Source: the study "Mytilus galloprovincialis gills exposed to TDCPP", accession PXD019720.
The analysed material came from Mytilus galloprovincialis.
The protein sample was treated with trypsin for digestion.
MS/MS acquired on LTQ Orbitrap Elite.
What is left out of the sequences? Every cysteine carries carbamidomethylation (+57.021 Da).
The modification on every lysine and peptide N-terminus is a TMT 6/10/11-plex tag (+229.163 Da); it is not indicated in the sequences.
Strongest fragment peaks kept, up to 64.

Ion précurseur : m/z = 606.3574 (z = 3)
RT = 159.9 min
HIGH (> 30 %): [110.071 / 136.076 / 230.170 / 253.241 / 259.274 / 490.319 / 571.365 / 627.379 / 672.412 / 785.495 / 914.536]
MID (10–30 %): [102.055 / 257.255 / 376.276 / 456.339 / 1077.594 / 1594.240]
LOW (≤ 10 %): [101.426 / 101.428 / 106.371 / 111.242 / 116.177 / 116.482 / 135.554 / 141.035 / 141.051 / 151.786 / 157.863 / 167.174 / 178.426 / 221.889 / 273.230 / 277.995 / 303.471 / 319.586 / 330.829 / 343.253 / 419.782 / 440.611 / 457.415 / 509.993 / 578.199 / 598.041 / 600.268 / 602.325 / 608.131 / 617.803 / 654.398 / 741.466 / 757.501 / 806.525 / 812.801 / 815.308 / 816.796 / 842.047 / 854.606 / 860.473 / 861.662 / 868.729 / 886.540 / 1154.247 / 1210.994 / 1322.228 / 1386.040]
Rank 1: LLDTLEYLHNK 0.99
Mods: only the fixed ones
Formula: C78[13C]8H139N17[15N]2O23
Intensity explained: 62%
Backbone bonds with an ion: 10 of 10
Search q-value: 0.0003
Source protein: non-specific serine/threonine protein kinase (MGAL_10B013863, A0A8B6E3Z5)
Residues: 203-213
Precursor neutral mass: 1816.050 Da
Order not shown by the fragments: none
Peak identities:
376.276	y1
490.319	y2
627.379	y3
343.253	b1
456.339	b2
571.365	b3
672.412	b4
785.495	b5
914.536	b6
1077.594	b7
654.398	b4-H2O
757.501	a5
886.540	a6
102.055	immonium E
110.071	immonium H
136.076	immonium Y
230.170	tag ion